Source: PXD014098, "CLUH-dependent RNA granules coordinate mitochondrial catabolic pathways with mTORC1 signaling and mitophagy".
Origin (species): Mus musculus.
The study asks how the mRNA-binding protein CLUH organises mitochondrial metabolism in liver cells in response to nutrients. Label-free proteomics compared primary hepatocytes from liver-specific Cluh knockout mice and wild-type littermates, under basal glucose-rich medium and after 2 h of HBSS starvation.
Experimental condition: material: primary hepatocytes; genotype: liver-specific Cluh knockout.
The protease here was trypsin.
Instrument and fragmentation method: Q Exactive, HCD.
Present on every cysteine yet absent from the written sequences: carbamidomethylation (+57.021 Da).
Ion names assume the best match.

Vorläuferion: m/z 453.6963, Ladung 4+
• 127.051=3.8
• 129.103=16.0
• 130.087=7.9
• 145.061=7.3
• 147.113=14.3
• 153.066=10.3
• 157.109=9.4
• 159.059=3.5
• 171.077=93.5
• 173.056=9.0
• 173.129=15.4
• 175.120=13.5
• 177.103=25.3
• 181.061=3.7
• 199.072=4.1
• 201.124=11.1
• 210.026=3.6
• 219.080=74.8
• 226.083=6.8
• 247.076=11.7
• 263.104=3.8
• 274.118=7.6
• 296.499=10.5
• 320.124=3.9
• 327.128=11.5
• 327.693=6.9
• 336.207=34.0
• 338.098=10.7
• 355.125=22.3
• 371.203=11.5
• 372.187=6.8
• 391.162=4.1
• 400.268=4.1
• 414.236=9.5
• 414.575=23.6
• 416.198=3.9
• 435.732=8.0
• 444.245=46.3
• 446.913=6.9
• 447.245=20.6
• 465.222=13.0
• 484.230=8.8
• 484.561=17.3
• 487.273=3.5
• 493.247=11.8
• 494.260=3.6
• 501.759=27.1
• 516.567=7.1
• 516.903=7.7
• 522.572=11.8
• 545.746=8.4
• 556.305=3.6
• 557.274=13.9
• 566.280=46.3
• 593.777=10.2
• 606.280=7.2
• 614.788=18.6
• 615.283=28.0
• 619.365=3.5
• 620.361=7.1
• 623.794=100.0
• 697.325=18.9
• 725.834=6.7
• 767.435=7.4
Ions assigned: y10^2+ 623.794, a2 219.080, y7^2+ 444.245, y9^2+ 566.280, y5^2+ 336.207, y10-NH3^2+ 615.283, y8^2+ 501.759, y11^2+ 697.325, y10-H2O^2+ 614.788, y9-H2O^2+ 557.274, y1 175.120, y11^3+ 465.222, y8-NH3^2+ 493.247, y13^3+ 522.572, b2 247.076, y7^3+ 296.499, y1-H2O 157.109, internal-DG 173.056, y12^3+ 484.230, y7-NH3^2+ 435.732, internal-DG-CO 145.061, y5-NH3^2+ 327.693, y12^2+ 725.834, y10^3+ 416.198, internal-DGF 320.124, internal-FD 263.104
Leading candidate: DMDGFDEDSEPRRSR [confident]
PTMs: none
Elemental formula: C71H110N24O30S
Monoisotopic mass: 1810.7540 Da
Explained intensity: 55%
Source protein: 45 kDa calcium-binding protein (Sdf4, Q61112)
Protein positions: 85-99
Taxon: Mus musculus
Measured neutral mass: 1810.756 Da
Stretches of unproven order: D1-M2, S9-E10, P11-S14